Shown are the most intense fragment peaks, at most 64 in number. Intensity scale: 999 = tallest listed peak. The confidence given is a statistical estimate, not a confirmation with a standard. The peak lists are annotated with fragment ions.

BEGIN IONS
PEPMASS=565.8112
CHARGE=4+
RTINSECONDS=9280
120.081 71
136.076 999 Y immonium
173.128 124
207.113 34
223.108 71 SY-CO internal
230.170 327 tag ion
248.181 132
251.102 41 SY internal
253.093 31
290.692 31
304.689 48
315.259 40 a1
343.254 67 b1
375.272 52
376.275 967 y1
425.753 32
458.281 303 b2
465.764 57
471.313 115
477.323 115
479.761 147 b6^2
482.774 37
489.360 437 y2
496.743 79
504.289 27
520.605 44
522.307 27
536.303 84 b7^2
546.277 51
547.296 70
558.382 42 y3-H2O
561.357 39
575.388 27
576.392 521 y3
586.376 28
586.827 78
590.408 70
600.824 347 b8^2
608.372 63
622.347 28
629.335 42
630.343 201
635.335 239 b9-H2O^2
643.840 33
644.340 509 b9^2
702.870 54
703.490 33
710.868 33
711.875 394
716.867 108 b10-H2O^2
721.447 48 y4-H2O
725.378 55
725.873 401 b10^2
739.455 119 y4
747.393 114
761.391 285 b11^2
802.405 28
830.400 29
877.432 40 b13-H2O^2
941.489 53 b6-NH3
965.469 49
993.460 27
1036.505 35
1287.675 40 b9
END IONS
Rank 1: (tmt)-IDTRNELESYAYSLK(tmt) 0.99
Modified residues: a TMT 6/10/11-plex tag on the N-terminus and a TMT 6/10/11-plex tag on K15 | Elemental formula: C95[13C]8H164N22[15N]2O32 | Calculated monoisotopic mass: 2259.2153 Da | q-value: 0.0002 | Species: Homo sapiens

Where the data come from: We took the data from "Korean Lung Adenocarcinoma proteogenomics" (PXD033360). The sample was sourced from Homo sapiens. Sample conditions: material: lung tissue; clinical group: never-smoker lung adenocarcinoma without EGFR or ALK alteration; extract: tryptic peptides, high-pH reversed-phase fraction, global proteome; fraction: 19. Peptides were generated by digestion with trypsin. Instrument = Q Exactive; fragmentation = HCD.